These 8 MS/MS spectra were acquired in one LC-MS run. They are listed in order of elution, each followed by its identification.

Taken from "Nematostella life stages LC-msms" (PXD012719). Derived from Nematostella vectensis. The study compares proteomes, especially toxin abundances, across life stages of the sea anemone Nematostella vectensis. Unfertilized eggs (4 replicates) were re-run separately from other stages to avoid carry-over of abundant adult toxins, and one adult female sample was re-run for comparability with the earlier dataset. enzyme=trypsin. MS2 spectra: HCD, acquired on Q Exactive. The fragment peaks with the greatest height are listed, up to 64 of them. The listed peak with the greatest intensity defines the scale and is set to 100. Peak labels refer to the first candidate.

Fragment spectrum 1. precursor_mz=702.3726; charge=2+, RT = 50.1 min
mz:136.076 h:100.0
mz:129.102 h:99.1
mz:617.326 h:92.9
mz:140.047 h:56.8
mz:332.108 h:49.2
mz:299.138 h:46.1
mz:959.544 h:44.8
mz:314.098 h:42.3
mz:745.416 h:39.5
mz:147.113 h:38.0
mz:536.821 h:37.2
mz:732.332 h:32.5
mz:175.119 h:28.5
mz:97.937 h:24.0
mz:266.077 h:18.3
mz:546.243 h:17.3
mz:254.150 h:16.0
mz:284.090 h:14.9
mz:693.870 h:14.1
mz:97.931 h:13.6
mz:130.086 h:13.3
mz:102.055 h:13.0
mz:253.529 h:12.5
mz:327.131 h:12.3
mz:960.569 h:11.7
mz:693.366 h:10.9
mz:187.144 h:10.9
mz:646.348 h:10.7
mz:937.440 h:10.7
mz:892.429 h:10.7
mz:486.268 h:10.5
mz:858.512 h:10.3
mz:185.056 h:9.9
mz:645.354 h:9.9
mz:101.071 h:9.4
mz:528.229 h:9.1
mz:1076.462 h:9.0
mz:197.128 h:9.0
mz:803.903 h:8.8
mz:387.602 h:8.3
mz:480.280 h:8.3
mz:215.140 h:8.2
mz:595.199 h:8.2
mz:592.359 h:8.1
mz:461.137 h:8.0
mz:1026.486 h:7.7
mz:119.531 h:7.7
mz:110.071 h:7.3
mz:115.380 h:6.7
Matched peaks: {"147.113": "y1", "617.326": "y7", "745.416": "y8", "858.512": "y9", "959.544": "y10", "480.280": "y10²⁺", "536.821": "y11²⁺", "332.108": "b3", "546.243": "b5", "129.102": "y1-H2O", "130.086": "y1-NH3", "185.056": "b2-H2O", "314.098": "b3-H2O", "528.229": "b5-H2O", "693.366": "prec-H2O²⁺", "693.870": "prec-NH3²⁺", "102.055": "imm(E)"}
Top candidate: DSEITIKPGTSGAK
Match confidence: good, 90%
Also possible: n/a
Calculated mass: 1402.7304 Da; From protein: Kinesin-like protein 6 (NEMVEDRAFT_v1g245960, A7SL10)

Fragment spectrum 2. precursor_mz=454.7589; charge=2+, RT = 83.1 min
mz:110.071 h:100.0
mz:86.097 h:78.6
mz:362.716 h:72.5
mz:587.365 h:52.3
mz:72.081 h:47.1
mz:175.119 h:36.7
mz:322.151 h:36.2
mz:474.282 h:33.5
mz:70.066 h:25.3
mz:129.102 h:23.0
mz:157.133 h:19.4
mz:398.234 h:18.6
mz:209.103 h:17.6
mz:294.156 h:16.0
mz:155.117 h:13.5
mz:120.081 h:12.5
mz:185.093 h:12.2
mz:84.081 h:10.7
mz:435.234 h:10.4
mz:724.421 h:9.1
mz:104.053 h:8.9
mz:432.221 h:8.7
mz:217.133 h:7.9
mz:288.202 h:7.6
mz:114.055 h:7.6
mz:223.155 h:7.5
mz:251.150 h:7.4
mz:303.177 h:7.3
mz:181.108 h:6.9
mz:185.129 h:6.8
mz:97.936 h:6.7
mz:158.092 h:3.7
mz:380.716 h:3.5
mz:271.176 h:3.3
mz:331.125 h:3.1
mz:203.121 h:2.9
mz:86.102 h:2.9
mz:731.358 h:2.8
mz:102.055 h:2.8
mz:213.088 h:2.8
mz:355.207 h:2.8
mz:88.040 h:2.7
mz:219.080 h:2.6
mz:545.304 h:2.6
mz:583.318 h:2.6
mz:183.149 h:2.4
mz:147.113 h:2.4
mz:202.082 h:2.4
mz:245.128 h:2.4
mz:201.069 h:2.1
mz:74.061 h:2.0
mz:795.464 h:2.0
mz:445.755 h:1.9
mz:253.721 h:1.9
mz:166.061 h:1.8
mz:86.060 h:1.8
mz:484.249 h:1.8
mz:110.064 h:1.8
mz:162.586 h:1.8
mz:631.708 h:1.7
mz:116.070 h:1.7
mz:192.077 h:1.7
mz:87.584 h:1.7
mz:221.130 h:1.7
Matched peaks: {"175.119": "y1", "288.202": "y2", "474.282": "y3", "587.365": "y4", "724.421": "y5", "362.716": "y5²⁺", "795.464": "y6", "398.234": "y6²⁺", "114.055": "b1", "185.093": "b2", "322.151": "b3", "435.234": "b4", "158.092": "y1-NH3", "271.176": "y2-NH3", "86.060": "a1", "294.156": "a3", "445.755": "prec-H2O²⁺", "181.108": "AH-CO internal", "209.103": "AH internal", "223.155": "HL-CO internal", "251.150": "HL internal", "86.097": "imm(L/I)", "110.071": "imm(H)"}
Top candidate: (ac)-AAHLWLR
Match confidence: firm, 99%
Also possible: n/a
Calculated mass: 907.5028 Da; From protein: Saccharopine dehydrogenase [NAD(+), L-lysine-forming] (NEMVEDRAFT_v1g165768, A7S2W5)

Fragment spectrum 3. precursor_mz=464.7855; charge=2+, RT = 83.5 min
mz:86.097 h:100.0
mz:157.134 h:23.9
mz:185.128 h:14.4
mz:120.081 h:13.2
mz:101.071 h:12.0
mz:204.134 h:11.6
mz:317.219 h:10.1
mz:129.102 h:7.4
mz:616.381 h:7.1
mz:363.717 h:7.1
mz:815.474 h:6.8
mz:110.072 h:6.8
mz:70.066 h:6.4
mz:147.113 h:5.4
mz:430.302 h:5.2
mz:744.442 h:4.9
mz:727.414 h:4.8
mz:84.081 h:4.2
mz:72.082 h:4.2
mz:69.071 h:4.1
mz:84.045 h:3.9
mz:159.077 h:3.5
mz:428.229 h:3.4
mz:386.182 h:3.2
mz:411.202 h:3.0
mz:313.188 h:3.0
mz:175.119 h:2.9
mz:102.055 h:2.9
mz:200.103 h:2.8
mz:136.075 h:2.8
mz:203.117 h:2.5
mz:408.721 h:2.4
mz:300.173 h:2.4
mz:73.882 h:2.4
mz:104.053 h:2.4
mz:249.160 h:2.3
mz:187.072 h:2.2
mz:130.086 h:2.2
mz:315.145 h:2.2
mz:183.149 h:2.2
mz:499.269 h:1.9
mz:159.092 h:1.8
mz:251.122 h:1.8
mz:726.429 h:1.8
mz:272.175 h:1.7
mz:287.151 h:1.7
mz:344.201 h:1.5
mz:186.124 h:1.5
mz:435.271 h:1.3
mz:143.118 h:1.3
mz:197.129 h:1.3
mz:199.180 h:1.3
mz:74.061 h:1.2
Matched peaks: {"147.113": "y1", "204.134": "y2", "317.219": "y3", "430.302": "y4", "616.381": "y5", "744.442": "y6", "815.474": "y7", "185.128": "b2", "313.188": "b3", "499.269": "b4", "129.102": "y1-H2O", "130.086": "y1-NH3", "186.124": "y2-H2O", "727.414": "y6-NH3", "157.134": "a2", "200.103": "AQ internal", "272.175": "WL-CO internal", "287.151": "QW-CO internal", "300.173": "WL internal", "315.145": "QW internal", "386.182": "AQW internal", "428.229": "QWL internal", "84.045": "imm(Q-NH3)", "84.081": "imm(K-NH3)", "86.097": "imm(L/I)", "101.071": "imm(Q)", "159.092": "imm(W)"}
Top candidate: IAQWLLGK
Match confidence: firm, 99%
Also possible: n/a
Calculated mass: 927.5542 Da; From protein: Adenosine kinase (NEMVEDRAFT_v1g163941, A7RXR7)

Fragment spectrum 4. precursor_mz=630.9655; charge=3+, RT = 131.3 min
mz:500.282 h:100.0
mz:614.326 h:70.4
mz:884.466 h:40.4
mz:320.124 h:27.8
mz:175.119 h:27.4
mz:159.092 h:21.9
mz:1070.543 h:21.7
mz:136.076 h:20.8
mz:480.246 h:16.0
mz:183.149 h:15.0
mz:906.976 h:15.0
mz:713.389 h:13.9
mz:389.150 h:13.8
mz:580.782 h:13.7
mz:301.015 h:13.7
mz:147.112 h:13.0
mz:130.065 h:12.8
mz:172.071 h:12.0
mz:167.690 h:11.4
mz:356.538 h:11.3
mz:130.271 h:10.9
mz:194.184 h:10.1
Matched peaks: {"175.119": "y1", "500.282": "y4", "614.326": "y5", "713.389": "y6", "884.466": "y8", "1070.543": "y9", "320.124": "b3", "172.071": "GN internal", "389.150": "IC(cam)D internal", "159.092": "imm(W)"}
Top candidate: GDFIC(cam)DLWGNVNPIDR
Match confidence: good, 90%
Also possible: n/a
Calculated mass: 1889.8730 Da; From protein: SET domain-containing protein (NEMVEDRAFT_v1g248598, A7T2D6)

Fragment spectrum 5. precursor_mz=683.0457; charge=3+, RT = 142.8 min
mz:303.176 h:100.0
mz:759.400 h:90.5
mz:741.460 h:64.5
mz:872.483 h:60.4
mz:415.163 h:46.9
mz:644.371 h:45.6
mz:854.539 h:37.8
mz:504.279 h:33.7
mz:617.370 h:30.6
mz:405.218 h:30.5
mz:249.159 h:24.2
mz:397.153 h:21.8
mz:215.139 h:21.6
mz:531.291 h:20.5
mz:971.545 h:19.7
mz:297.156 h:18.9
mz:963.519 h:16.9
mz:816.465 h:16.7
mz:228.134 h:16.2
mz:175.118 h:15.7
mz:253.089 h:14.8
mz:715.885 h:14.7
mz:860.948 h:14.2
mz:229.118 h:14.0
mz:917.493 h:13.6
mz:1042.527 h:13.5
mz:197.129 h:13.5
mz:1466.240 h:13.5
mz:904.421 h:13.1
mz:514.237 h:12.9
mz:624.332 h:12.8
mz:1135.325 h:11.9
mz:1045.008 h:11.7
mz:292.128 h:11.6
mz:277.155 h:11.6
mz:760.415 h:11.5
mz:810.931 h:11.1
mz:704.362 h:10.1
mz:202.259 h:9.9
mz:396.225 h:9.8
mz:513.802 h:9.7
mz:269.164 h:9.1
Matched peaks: {"175.118": "y1", "303.176": "y2", "531.291": "y4", "644.371": "y5", "759.400": "y6", "872.483": "y7", "971.545": "y8", "715.885": "y12²⁺", "277.155": "b2", "405.218": "b3", "504.279": "b4", "617.370": "b5", "249.159": "a2", "228.134": "QV internal", "229.118": "LD internal", "292.128": "YQ internal", "297.156": "PAQ internal", "396.225": "PAQV internal", "624.332": "PAQVLD internal"}
Top candidate: LYQVIYPAQVLDLIDQR
Match confidence: firm, 99%
Also possible: n/a
Calculated mass: 2046.1150 Da

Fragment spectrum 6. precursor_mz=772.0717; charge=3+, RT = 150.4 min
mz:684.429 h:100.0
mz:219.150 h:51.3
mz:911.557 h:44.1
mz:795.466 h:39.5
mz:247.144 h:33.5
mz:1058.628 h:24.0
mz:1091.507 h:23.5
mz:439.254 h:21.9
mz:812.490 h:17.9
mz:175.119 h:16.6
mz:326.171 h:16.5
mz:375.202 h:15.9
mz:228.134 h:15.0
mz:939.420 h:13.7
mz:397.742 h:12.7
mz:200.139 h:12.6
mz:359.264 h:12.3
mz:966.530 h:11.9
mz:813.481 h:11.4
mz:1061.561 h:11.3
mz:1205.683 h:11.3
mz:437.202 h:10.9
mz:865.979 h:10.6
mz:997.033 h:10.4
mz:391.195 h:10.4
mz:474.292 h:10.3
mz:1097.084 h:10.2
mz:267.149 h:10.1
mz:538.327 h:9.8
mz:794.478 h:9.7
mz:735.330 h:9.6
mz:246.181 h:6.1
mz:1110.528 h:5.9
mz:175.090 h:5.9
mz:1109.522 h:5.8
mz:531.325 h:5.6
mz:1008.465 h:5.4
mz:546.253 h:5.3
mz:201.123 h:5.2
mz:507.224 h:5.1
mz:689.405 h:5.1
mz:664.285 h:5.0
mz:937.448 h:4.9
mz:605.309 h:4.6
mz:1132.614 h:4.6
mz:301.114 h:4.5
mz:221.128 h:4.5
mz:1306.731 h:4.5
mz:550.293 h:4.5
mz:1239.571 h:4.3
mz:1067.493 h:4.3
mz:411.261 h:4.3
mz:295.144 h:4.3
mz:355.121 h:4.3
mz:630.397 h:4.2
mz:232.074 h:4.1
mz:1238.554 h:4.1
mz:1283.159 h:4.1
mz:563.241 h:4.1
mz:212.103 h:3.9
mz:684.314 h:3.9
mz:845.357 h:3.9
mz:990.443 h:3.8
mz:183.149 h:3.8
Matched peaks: {"246.181": "y2", "359.264": "y3", "474.292": "y4", "684.429": "y6", "812.490": "y7", "911.557": "y8", "1058.628": "y9", "1205.683": "y10", "1306.731": "y11", "689.405": "y12²⁺", "247.144": "b2", "605.309": "b6", "1008.465": "b11", "1109.522": "b12", "794.478": "y7-H2O", "795.466": "y7-NH3", "397.742": "y7-H2O²⁺", "990.443": "b11-H2O", "1091.507": "b12-H2O", "1238.554": "b13-H2O", "219.150": "a2", "200.139": "VQ-CO internal", "201.123": "LS internal", "228.134": "VQ internal", "267.149": "FF-CO internal", "295.144": "FF internal", "326.171": "PLD internal", "375.202": "FVQ internal", "439.254": "PLDL internal", "538.327": "PLDLV internal", "1110.528": "b12 iso1"}
Top candidate: FVMGGLSGMGATFFVQPLDLVK
Match confidence: firm, 99%
Also possible: n/a
Calculated mass: 2313.1901 Da; From protein: Mitochondrial 2-oxoglutarate/malate carrier protein (NEMVEDRAFT_v1g239058, A7RL59)

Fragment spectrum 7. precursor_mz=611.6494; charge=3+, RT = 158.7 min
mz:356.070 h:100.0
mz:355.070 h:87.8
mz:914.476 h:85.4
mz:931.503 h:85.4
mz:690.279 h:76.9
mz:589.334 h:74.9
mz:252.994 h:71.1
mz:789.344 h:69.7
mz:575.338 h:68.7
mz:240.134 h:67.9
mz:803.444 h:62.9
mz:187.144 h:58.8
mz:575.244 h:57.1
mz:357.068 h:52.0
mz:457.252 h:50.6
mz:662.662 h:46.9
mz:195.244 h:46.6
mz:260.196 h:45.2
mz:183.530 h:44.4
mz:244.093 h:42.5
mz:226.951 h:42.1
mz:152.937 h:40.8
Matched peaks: {"260.196": "y2", "575.338": "y5", "803.444": "y7", "931.503": "y8", "575.244": "b5", "690.279": "b6", "789.344": "b7", "914.476": "y8-NH3", "457.252": "y8-H2O²⁺", "244.093": "QD internal"}
Top candidate: M(ox)EGLQDVIQDIVSEIK
Match confidence: good, 90%
Also possible: n/a
Calculated mass: 1831.9237 Da; From protein: Vitellogenin (NEMVEDRAFT_v1g205229, A7S177)

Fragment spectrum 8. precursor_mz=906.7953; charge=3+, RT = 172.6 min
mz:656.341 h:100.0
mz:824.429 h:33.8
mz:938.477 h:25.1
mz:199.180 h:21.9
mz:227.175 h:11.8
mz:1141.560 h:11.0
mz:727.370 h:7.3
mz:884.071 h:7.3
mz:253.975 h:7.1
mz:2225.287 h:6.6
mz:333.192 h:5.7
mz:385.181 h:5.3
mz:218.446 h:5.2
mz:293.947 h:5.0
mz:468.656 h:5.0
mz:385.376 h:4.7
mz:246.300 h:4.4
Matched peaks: {"333.192": "y2", "656.341": "y5", "727.370": "y6", "824.429": "y7", "938.477": "y8", "227.175": "b2", "1141.560": "b10", "199.180": "a2"}
Top candidate: ILFATDDFFAVAENLLNPAPPEWK
Match confidence: good, 90%
Also possible: n/a
Calculated mass: 2717.3741 Da; From protein: Allantoate amidinohydrolase (NEMVEDRAFT_v1g235970, A7SUH3)